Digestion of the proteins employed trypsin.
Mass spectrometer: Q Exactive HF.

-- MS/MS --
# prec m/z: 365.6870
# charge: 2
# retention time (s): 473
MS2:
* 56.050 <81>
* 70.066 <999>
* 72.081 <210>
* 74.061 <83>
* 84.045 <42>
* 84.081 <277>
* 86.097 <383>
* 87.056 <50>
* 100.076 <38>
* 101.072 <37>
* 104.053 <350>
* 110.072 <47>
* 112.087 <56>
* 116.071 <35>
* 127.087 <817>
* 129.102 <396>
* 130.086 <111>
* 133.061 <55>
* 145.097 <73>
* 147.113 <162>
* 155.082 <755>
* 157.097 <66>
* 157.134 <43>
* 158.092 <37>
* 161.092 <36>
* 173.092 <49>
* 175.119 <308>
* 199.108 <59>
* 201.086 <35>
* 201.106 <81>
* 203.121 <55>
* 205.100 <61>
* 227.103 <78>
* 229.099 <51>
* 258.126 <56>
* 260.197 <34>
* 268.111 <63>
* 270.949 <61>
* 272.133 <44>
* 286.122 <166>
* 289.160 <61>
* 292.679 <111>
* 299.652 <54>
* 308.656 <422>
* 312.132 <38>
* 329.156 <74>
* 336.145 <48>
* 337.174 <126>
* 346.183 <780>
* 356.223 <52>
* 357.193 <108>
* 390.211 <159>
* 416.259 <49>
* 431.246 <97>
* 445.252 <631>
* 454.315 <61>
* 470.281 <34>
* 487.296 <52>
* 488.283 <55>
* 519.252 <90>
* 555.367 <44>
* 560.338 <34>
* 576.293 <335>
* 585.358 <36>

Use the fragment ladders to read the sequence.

Precursor: m/z 365.6870; charge: 2+; neutral mass: 729.359 Da.

y series, read from the C-terminus, starting from water plus a proton (19.018):
y1 175.119: +156.101 = R
y2 289.160: +114.041 = N
y3 346.183: +57.023 = G
y4 445.252: +99.069 = V
y5 576.293: +131.041 = M
MH+ minus the last y ion: 154.07 = perhaps G + P (order unknown)

b ions read from the N-terminal end; the starting point is a proton (1.007):
b2 155.082: +154.075 = perhaps G + P (order unknown)
b3 286.122: +131.040 = M

Sequence with mass gaps: {154.075}MVGNR.

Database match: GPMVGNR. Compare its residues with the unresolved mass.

- GP: calculated 154.074, observed 154.075
The peptide's calculated mass is 729.359 Da.

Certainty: very high
What each peak is:
  70.07 immonium P
  72.08 immonium V
  87.06 immonium N
  104.05 immonium M
  112.09 immonium R-NH3
  127.09 a2+
  129.10 int. VG-CO
  155.08 b2+
  157.10 int. VG
  158.09 y1-NH3+
  175.12 y1+
  201.11 int. PM-CO
  229.10 int. PM
  258.13 a3+
  268.11 b3-H2O+
  272.13 y2-NH3+
  286.12 b3+
  289.16 y2+
  329.16 y3-NH3+
  337.17 y6++
  346.18 y3+
  445.25 y4+
  576.29 y5+